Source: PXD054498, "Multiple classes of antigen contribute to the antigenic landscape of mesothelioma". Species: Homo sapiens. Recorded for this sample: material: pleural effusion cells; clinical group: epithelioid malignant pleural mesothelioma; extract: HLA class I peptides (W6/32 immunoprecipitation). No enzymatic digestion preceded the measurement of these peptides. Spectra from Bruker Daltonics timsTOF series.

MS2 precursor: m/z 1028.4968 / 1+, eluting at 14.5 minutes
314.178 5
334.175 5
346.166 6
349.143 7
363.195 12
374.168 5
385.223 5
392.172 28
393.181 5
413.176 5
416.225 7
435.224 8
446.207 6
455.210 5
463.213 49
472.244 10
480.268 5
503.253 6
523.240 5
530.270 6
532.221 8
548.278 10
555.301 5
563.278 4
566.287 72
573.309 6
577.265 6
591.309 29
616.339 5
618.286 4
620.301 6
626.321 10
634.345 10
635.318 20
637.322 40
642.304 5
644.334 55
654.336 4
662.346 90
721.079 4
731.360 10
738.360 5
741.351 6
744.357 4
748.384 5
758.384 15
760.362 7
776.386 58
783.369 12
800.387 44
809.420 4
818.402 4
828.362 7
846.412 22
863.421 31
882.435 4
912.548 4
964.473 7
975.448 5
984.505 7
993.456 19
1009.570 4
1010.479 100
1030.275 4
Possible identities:
1. EVYAKANSF | 99%
PTMs: none
Intensity explained: 72%
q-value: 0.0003
Species: Homo sapiens
Observed mass: 1027.490 Da
Stretches of unproven order: E1-V2
Matched peaks:
- 314.178: internal KAN
- 334.175: internal VYA
- 349.143: y3-H2O
- 363.195: internal YAK
- 392.172: b3
- 393.181: b3 isotope
- 435.224: a4
- 463.213: b4
- 548.278: y5-H2O
- 566.287: y5
- 591.309: b5
- 620.301: y6-NH3
- 634.345: a6
- 637.322: y6
- 644.334: b6-H2O
- 662.346: b6
- 748.384: a7
- 758.384: b7-H2O
- 776.386: b7
- 783.369: y7-NH3
- 800.387: y7
- 863.421: b8
- 882.435: y8-NH3
- 1010.479: parent-H2O